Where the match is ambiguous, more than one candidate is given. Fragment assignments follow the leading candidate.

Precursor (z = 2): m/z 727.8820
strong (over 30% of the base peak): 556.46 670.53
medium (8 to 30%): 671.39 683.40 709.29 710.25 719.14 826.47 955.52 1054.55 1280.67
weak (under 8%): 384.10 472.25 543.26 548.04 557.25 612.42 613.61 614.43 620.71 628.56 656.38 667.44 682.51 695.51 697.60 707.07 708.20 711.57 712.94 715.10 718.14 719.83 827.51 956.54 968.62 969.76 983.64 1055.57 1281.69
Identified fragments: {"543.26": "y5", "656.38": "y6", "826.47": "y8", "955.52": "y9", "556.46": "y10^2", "670.53": "y12^2", "983.64": "b9", "1054.55": "b10", "1280.67": "b12", "384.10": "y3-NH3", "683.40": "b6-NH3", "719.14": "precursor-H2O^2", "827.51": "y8 iso1", "956.54": "y9 iso1", "1055.57": "b10 iso1", "1281.69": "b12 iso1"}
Call: DIDREAVLAAPER [near certain, 99%]
Modifications: none | Formula: C61H103N19O22 | Precursor mass error: -2.1 ppm | Bond coverage: 9 of 12 | Order not shown by the fragments: I2-D3, A6-V7, P11-E12

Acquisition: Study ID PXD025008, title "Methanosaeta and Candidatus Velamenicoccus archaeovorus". Recorded for this sample: run type: fraction series; organism: Methanosaeta and Candidatus Velamenicoccus archaeovorus (enrichment culture); material: cells; medium: methanogenic medium with limonene as carbon source; extract: 10 000 S pellet (10kS cells); fraction: gel slice 01. The peptides result from digestion with trypsin. MS instrument: LTQ Orbitrap Velos | fragmentation: CID. Fragment masses are of low resolution, good to about 0.5 m/z.